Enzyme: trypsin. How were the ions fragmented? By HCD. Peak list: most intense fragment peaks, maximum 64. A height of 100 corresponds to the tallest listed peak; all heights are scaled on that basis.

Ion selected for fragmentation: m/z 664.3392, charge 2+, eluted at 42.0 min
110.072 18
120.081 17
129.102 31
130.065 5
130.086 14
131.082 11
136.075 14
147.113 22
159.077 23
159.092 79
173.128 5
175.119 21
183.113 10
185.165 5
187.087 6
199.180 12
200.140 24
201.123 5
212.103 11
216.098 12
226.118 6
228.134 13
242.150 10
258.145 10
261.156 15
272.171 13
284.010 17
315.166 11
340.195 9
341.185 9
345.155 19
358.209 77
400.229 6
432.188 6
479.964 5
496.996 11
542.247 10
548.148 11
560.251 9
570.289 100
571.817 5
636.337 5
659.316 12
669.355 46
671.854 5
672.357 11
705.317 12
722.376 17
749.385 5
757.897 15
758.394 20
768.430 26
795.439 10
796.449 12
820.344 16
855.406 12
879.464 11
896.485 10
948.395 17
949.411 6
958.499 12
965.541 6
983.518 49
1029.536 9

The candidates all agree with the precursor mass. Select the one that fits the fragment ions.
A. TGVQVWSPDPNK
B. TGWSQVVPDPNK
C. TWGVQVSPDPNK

TGWSQVVPDPNK, choice B. Matched b and y ions by option: 7 for A, 13 for B and 7 for C.

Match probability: 99%
Assignments: 570.29 y5; 159.09 immonium W; 358.21 y3; 983.52 y9; 669.36 y6; 129.10 y1-H2O; 768.43 y7; 200.14 int. QV-CO; 159.08 b2; 147.11 y1; 345.16 b3; 261.16 y2; 130.09 y1-NH3; 228.13 int. QV; 659.32 b6; 216.10 int. SQ; 315.17 int. SQV; 131.08 a2; 212.10 int. PN; 879.46 y8-NH3; 896.49 y8; 560.25 b5; 340.20 y3-H2O; 341.19 y3-NH3; 432.19 b4